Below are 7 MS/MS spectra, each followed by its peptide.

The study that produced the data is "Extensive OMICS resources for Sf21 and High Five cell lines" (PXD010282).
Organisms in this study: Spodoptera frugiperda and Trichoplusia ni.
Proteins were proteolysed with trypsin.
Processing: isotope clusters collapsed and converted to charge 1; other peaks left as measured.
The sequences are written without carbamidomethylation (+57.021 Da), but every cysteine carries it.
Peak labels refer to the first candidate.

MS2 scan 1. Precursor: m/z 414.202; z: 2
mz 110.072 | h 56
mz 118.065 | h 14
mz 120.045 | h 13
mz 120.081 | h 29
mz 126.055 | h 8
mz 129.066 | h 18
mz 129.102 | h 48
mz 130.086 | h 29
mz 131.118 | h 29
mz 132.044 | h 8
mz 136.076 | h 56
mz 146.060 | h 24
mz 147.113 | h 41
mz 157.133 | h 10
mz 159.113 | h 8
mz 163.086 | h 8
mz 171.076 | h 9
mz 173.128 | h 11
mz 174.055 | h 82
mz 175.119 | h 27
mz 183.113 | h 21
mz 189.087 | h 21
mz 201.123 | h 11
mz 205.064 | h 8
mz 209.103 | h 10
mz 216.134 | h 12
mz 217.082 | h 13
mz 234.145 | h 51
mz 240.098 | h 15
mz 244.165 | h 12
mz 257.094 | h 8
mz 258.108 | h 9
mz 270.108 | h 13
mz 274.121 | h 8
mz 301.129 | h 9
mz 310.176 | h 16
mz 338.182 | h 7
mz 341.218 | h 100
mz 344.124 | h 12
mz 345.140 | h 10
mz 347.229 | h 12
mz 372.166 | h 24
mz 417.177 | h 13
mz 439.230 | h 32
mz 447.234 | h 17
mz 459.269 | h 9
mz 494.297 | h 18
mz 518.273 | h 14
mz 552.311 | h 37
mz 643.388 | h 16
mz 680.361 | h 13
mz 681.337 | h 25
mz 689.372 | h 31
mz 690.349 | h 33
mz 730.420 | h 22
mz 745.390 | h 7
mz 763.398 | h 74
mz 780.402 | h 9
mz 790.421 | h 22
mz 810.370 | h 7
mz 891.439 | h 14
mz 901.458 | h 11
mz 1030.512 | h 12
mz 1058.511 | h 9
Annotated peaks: 120.081 (imm(F)) | 129.102 (y1-H2O) | 130.086 (y1-NH3) | 147.113 (y1) | 205.064 (b2) | 216.134 (y2-H2O) | 234.145 (y2) | 270.108 (b3-CH4SO) | 347.229 (y3) | 417.177 (b4-CH4SO) | 494.297 (y4) | 680.361 (y6)
Leading candidate: M[+15.9949]GEFLSK
ID confidence: very strong, 99%
Matched intensity: 21%

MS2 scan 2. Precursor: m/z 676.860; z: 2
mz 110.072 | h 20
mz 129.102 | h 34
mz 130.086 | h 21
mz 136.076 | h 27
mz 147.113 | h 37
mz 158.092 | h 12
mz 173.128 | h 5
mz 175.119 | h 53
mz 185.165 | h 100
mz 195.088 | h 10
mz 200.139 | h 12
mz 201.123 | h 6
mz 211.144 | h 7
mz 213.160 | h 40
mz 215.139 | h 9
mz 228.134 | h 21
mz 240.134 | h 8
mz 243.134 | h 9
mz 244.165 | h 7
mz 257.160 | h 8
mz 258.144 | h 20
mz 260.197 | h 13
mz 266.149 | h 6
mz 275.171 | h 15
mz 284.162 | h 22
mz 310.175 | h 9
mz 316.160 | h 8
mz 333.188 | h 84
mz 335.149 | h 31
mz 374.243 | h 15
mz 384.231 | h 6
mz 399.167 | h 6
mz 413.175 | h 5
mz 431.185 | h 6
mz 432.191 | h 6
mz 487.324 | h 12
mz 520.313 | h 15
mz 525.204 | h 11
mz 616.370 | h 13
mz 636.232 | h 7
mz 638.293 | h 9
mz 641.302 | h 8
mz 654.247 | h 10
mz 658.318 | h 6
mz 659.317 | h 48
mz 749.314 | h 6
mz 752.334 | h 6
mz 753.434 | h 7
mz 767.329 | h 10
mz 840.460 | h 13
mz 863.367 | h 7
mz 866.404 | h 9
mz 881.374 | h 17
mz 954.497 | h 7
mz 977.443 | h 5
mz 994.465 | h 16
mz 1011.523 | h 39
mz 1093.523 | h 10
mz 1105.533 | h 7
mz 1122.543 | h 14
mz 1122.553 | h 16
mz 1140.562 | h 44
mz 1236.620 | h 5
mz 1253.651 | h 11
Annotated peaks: 110.072 (imm(H)) | 129.102 (y1-H2O) | 130.086 (y1-NH3) | 147.113 (y1) | 185.165 (a2) | 213.160 (b2) | 260.197 (y2) | 374.243 (y3) | 487.324 (y4) | 616.370 (y5) | 753.434 (y6) | 840.460 (y7) | 866.404 (b8) | 954.497 (y8) | 1011.523 (y9) | 1093.523 (b10) | 1122.553 (y10-H2O) | 1140.562 (y10) | 1236.620 (y11-NH3) | 1253.651 (y11)
Leading candidate: VLEGNSHELNIK
ID confidence: very strong, 99%
Matched intensity: 43%

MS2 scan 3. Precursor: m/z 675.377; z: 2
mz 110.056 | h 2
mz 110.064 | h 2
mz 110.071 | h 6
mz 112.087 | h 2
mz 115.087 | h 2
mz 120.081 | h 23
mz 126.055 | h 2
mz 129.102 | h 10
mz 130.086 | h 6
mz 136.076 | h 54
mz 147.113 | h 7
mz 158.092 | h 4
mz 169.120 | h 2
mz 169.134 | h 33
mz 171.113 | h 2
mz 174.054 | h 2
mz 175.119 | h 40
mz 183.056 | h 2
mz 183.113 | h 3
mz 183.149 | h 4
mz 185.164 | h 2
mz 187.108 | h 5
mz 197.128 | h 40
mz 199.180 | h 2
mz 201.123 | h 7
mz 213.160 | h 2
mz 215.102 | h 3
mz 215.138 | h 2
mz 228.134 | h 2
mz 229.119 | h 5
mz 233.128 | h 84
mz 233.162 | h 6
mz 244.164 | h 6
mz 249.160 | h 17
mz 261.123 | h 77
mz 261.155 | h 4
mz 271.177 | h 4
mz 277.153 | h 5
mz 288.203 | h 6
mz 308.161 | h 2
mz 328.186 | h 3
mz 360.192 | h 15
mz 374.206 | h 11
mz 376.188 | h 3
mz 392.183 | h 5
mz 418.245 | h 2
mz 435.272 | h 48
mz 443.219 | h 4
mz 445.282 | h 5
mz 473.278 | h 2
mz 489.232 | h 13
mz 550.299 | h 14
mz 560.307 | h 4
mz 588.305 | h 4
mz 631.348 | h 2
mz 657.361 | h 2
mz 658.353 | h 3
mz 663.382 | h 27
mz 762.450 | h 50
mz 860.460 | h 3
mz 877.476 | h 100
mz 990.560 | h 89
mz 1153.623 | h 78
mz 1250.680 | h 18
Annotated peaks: 112.087 (imm(R-NH3)) | 120.081 (imm(F)) | 136.076 (imm(Y)) | 158.092 (y1-NH3) | 169.134 (a2) | 175.119 (y1) | 185.164 (int(VL-CO)) | 187.108 (int(DV-CO)) | 197.128 (b2) | 201.123 (int(ID-CO)) | 213.160 (int(VL)) | 215.102 (int(DV)) | 229.119 (int(ID)) | 233.128 (int(PY-CO)) | 249.160 (int(YI-CO)) | 261.123 (int(PY)) | 271.177 (y2-NH3) | 277.153 (int(YI)) | 288.203 (y2) | 328.186 (int(IDV)) | 360.192 (b3) | 374.206 (int(PYI)) | 376.188 (int(LDF)) | 392.183 (int(YID)) | 418.245 (y3-NH3) | 435.272 (y3) | 445.282 (a4) | 473.278 (b4) | 489.232 (int(PYID)) | 550.299 (y4) | 560.307 (a5) | 588.305 (b5) | 663.382 (y5) | 762.450 (y6) | 877.476 (y7) | 990.560 (y8) | 1153.623 (y9) | 1250.680 (y10)
Leading candidate: VPYIDVLDFIR
ID confidence: very strong, 99%
Matched intensity: 91%

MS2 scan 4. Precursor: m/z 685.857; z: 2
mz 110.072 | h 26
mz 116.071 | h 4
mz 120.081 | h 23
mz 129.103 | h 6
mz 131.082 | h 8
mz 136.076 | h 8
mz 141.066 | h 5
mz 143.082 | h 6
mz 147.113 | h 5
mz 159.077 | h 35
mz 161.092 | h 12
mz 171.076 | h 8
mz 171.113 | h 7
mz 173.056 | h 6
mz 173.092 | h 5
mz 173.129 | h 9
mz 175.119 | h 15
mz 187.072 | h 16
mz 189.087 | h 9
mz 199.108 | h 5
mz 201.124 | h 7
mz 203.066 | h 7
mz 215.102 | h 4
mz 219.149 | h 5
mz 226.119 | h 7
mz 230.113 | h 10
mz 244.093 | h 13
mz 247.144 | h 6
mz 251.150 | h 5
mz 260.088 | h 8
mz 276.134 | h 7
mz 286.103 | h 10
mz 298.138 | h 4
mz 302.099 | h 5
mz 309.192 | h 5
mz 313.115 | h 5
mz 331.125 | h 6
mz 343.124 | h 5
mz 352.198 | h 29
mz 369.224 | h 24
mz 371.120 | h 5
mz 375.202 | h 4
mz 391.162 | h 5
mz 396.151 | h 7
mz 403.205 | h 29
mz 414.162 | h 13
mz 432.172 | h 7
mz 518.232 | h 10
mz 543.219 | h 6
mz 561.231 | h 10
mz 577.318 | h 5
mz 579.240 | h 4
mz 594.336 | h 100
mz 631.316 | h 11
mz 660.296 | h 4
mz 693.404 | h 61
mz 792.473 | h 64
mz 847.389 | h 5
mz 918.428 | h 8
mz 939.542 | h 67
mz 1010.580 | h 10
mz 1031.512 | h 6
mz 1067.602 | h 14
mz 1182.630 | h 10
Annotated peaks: 120.081 (imm(F)) | 161.092 (a2) | 171.076 (b2-H2O) | 173.056 (int(DG)) | 175.119 (y1) | 189.087 (b2) | 203.066 (int(SD)) | 219.149 (int(FV-CO)) | 226.119 (int(PQ)) | 244.093 (int(DGA)) | 247.144 (int(FV)) | 260.088 (int(SDG)) | 276.134 (int(GAF)) | 286.103 (b3-H2O) | 331.125 (int(SDGA)) | 343.124 (b4-H2O) | 352.198 (y3-NH3) | 369.224 (y3) | 375.202 (int(GAFV)) | 391.162 (int(DGAF)) | 414.162 (b5-H2O) | 432.172 (b5) | 561.231 (b6-H2O) | 579.240 (b6) | 594.336 (y5) | 660.296 (b7-H2O) | 693.404 (y6) | 792.473 (y7) | 939.542 (y8) | 1010.580 (y9) | 1067.602 (y10) | 1182.630 (y11)
Leading candidate: TSDGAFVVPQPPR
ID confidence: very strong, 99%
Matched intensity: 67%

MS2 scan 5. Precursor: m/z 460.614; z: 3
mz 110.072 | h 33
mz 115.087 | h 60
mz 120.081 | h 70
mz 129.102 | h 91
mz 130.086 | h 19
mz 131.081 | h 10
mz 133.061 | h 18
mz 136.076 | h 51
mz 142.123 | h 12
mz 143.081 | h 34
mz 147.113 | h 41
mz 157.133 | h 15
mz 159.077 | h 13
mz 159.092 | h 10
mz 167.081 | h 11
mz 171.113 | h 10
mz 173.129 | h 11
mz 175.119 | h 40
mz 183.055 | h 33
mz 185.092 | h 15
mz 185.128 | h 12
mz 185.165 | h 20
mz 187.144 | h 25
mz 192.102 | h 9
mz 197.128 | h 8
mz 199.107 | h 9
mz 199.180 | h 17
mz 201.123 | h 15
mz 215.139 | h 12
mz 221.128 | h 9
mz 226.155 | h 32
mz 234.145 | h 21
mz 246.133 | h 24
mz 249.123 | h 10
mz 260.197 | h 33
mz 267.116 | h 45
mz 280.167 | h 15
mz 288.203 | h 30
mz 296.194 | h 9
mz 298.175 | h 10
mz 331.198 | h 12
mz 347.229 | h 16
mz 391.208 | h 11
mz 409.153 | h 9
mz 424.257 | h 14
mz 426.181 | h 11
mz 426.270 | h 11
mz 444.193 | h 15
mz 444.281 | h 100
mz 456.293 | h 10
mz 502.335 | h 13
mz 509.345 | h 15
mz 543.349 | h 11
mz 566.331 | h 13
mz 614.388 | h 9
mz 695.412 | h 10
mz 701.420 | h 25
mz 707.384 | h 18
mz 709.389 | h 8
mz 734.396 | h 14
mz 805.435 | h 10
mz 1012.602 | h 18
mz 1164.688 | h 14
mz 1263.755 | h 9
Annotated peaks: 115.087 (a2) | 129.102 (y1-H2O) | 130.086 (y1-NH3) | 143.081 (b2) | 147.113 (y1) | 260.197 (y2) | 280.167 (int(PSL-H2O)) | 298.175 (int(PSL)) | 347.229 (y3) | 424.257 (int(PKPT)) | 426.270 (y4-H2O) | 444.281 (y4) | 543.349 (y5) | 566.331 (b6) | 614.388 (y6) | 701.420 (y7) | 1012.602 (y10)
Leading candidate: AAPKPTISAVPSLK
ID confidence: very strong, 99%
Matched intensity: 38%

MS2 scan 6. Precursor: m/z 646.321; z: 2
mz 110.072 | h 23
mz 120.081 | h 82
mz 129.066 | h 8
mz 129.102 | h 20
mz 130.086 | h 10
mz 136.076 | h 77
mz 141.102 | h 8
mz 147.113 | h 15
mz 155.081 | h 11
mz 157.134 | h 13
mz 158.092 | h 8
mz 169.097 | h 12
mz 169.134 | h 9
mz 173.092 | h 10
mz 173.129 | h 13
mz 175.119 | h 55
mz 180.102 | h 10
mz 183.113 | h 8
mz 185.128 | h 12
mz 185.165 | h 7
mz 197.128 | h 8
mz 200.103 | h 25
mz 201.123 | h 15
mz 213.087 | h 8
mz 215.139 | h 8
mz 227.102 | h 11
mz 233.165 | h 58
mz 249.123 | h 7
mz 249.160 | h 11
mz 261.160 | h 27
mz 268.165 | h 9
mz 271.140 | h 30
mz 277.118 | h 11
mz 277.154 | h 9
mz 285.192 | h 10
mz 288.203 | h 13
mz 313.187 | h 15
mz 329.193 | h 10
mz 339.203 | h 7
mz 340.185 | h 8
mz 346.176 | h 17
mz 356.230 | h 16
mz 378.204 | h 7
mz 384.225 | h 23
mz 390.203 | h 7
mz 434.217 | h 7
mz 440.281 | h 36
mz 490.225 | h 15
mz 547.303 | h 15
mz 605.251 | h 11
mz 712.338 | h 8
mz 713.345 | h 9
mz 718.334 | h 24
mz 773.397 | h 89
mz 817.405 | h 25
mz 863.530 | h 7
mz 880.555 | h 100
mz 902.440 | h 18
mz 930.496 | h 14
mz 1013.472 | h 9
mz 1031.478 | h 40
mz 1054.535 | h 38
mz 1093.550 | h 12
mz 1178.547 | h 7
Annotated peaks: 120.081 (imm(F)) | 158.092 (y1-NH3) | 175.119 (y1) | 233.165 (a2) | 261.160 (b2) | 340.185 (int(PEL)) | 390.203 (b3) | 434.217 (y3) | 547.303 (y4) | 773.397 (y6) | 902.440 (y7) | 1013.472 (y8-H2O) | 1031.478 (y8) | 1178.547 (y9)
Leading candidate: LFEEPELMQR
ID confidence: very strong, 99%
Matched intensity: 34%

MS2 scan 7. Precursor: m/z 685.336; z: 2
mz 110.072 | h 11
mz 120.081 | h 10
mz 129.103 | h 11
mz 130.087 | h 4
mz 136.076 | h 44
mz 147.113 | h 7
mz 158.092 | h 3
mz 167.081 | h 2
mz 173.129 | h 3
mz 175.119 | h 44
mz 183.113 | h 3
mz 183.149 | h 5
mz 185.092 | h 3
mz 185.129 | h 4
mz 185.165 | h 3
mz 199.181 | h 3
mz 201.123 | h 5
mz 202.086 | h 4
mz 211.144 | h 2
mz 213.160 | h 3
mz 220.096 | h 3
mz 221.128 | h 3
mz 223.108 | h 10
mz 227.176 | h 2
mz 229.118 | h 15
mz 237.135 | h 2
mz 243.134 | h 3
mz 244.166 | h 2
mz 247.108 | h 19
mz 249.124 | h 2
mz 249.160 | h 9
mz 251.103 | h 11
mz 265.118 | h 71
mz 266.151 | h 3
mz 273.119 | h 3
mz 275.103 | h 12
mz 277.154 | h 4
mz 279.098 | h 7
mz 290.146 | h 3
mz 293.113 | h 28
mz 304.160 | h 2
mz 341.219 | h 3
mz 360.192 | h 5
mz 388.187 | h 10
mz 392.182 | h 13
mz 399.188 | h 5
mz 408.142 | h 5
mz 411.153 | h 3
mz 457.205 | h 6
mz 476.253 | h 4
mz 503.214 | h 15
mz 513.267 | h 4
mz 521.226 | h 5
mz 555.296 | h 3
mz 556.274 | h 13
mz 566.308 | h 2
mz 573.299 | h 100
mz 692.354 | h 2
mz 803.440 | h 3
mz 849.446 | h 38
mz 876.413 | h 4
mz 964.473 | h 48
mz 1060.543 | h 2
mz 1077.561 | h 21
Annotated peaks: 136.076 (imm(Y)) | 158.092 (y1-NH3) | 167.081 (int(PS-H2O)) | 175.119 (y1) | 183.149 (int(IP-CO)) | 185.092 (int(PS)) | 201.123 (int(ID-CO)) | 211.144 (int(IP)) | 229.118 (int(ID)) | 249.160 (int(YI-CO)) | 251.103 (int(DY-CO)) | 265.118 (a2) | 273.119 (y2-NH3) | 275.103 (b2-H2O) | 277.154 (int(YI)) | 279.098 (int(DY)) | 290.146 (y2) | 293.113 (b2) | 388.187 (b3-H2O) | 392.182 (int(YID)) | 399.188 (int(PSVD)) | 503.214 (b4-H2O) | 521.226 (b4) | 556.274 (y5-NH3) | 573.299 (y5) | 849.446 (y7) | 876.413 (b7-H2O) | 964.473 (y8) | 1077.561 (y9)
Leading candidate: EYIDYIPSVDR
ID confidence: very strong, 99%
Matched intensity: 77%